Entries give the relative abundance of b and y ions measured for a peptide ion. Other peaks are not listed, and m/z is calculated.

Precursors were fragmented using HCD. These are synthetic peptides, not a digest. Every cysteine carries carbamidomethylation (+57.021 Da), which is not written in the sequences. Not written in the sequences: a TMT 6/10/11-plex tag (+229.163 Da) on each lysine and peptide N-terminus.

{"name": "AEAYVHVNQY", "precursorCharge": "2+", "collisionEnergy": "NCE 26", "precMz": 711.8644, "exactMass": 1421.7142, "mz_values": [301.207,310.140,424.183,430.250,450.742,500.277,501.287,523.251,557.298,621.327,660.310,664.350,759.378,763.419,900.478,993.479,999.546,1113.589,1122.521], "intensity_values": [20,80,210,40,949,420,60,50,829,999,190,290,40,869,559,20,440,80,20], "assignment": ["b1","y2","y3","b2","b6^2","b7^2","b3","y4","b8^2","b9^2","y5","b4","y6","b5","b6","y8","b7","b8","y9"]}

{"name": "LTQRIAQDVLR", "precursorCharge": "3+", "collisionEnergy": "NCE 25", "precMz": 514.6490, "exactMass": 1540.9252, "mz_values": [175.119,288.203,315.682,343.254,364.734,387.271,407.743,421.276,444.302,456.795,502.298,549.823,572.361,578.338,600.346,627.872,630.357,684.414,701.394,814.478], "intensity_values": [380,20,10,50,210,549,10,30,40,20,50,10,20,999,40,260,60,440,80,80], "assignment": ["y1","y2","y5^2","b1","b4^2","y3","y7^2","b5^2","b2","b6^2","y4","y9^2","b3","b8^2","y10^2","b9^2","y5","b10^2","y6","y7"]}

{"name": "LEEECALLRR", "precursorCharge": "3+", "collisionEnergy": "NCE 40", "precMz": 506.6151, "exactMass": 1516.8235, "mz_values": [166.114,175.119,222.656,279.198,314.716,331.220,343.254,394.732,444.304,459.253,472.297,523.774,557.388,588.296,601.339,628.425,672.363,730.382,788.456,890.413,961.450,1046.541,1074.534,1187.618], "intensity_values": [10,999,50,80,110,60,300,599,200,330,619,240,100,220,829,80,290,589,40,150,120,10,50,20], "assignment": ["y2^2","y1","y3^2","y4^2","y5^2","y2","b1","y6^2","y3","y7^2","b2","y8^2","y4","y9^2","b3","y5","b9^2","b4","y6","b5","b6","y8","b7","b8"]}

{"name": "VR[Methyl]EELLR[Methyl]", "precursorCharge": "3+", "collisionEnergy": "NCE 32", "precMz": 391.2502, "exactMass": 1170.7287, "mz_values": [189.135,208.155,250.181,302.219,314.703,329.239,337.198,379.224,415.303,422.256,435.766,492.308,544.345,673.388,757.441,843.505,870.525], "intensity_values": [999,30,130,380,110,270,20,859,569,190,440,250,260,160,40,10,50], "assignment": ["y1","y3^2","b2^2","y2","b3^2","b1","y5^2","b4^2","y3","y6^2","b5^2","b6^2","y4","y5","b4","y6","b5"]}